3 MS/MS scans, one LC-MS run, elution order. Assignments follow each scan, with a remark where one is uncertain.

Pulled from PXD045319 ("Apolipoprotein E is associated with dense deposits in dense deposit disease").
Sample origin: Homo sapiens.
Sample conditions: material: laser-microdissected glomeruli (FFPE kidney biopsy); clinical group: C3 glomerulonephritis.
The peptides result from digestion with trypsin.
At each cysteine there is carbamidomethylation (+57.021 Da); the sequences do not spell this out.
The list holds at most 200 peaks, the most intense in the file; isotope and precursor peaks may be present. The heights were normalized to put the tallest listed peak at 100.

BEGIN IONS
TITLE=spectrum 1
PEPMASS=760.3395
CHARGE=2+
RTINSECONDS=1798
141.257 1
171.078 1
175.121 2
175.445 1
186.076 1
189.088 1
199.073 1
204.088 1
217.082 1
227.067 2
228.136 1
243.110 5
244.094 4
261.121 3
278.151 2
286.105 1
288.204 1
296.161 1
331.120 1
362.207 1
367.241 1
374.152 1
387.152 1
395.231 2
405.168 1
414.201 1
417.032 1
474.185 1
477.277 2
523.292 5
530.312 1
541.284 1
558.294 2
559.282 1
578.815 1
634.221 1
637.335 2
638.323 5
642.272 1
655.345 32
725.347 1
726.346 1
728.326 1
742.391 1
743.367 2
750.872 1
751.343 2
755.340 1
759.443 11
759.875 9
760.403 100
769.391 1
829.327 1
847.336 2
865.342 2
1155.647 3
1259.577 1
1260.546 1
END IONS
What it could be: {"STDTSCVNPPTVQN": 0.90}
Monoisotopic mass: 1518.6620 Da | Termini: one end was not made by the enzyme
Fragment annotation:
mz,ion
171.078,b2-H2O+
189.088,b2+
199.073,internal-TD-H2O
217.082,internal-TD
228.136,internal-VQ
243.110,y2-H2O+
244.094,y2-NH3+
261.121,y2+
278.151,internal-PPT-H2O
286.105,b3-H2O+
296.161,internal-PPT
374.152,internal-CVN
387.152,b4-H2O+
395.231,internal-PPTV
405.168,b4+
474.185,b5-H2O+
523.292,internal-PPTVQ
558.294,y5+
634.221,b6-H2O+
637.335,y6-H2O+
638.323,y6-NH3+
655.345,y6+
751.343,parent-H2O++
769.391,y7+
847.336,b8-H2O+
865.342,b8+
1259.577,b12+

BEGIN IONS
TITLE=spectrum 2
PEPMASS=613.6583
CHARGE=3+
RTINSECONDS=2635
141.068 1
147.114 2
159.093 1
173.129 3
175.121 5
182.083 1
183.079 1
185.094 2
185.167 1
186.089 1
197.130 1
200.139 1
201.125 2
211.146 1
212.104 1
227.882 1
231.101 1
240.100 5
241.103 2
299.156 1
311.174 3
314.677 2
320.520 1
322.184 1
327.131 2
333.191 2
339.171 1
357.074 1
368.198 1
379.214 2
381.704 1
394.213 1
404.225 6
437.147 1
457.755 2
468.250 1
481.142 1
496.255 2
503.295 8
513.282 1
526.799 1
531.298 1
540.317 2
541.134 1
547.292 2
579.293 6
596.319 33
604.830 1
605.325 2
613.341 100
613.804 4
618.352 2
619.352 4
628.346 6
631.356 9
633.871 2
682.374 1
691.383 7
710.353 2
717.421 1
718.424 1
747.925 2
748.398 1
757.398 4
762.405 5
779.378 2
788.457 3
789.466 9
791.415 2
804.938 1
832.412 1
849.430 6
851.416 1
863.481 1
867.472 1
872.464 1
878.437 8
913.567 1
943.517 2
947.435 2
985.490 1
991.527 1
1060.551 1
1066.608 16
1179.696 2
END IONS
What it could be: not identified

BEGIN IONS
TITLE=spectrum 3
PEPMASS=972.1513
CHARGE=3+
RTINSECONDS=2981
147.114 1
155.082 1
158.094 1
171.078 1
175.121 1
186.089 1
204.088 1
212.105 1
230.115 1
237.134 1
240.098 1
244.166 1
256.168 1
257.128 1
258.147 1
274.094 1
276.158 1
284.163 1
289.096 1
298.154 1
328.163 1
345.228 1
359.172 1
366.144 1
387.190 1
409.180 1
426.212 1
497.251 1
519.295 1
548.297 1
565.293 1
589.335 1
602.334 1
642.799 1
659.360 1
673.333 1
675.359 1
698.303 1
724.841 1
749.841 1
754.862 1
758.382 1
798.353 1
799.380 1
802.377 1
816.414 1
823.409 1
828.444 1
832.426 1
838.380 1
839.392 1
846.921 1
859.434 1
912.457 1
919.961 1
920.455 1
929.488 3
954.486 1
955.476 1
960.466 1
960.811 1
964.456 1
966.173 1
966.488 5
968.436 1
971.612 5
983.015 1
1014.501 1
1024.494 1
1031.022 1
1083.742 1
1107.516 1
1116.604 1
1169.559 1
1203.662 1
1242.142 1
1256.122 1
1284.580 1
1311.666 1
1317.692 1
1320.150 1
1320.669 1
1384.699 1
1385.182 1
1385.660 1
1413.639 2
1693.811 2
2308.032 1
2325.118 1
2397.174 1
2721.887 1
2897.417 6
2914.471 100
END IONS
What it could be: no confident match